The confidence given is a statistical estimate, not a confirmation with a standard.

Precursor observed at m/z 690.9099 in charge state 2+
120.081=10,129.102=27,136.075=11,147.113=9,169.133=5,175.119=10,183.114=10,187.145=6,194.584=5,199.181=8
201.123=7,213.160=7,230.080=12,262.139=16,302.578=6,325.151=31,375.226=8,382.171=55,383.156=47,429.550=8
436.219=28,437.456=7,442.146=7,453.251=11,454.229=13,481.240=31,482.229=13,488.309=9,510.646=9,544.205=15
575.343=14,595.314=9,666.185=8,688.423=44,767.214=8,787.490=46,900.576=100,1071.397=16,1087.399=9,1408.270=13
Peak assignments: y(1) +K 147.11, y(2) +D 262.14, y(3) +L 375.23, y(4) +L 488.31, y(5) +S 575.34, y(6) +L 688.42, y(7) +V 787.49, y(8) +L 900.58, b(3) +[Gln->pyro-Glu]-QVN 325.15, b(4) +G 382.17, b(5) +V 481.24, y(1)-H2O 129.10, a(2) 183.11, int(LS) 201.12, int(VL) 213.16
Best hit: [Gln->pyro-Glu]-QVNGVLVLSLLDK
Confidence in the match: 99%
Molecular formula: C63H109N15O19; Theoretical neutral mass: 1379.8024 Da; Precursor error: +2.0 ppm; Share of listed intensity explained: 58%; Backbone bonds with an ion: 10 of 12; From protein: Caveolae-associated protein 1 (CAVIN1, Q6NZI2); Protein positions: 48-60; Order not shown by the fragments: Q1-N3

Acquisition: Sample species: Homo sapiens. MS2 fragmentation method: HCD.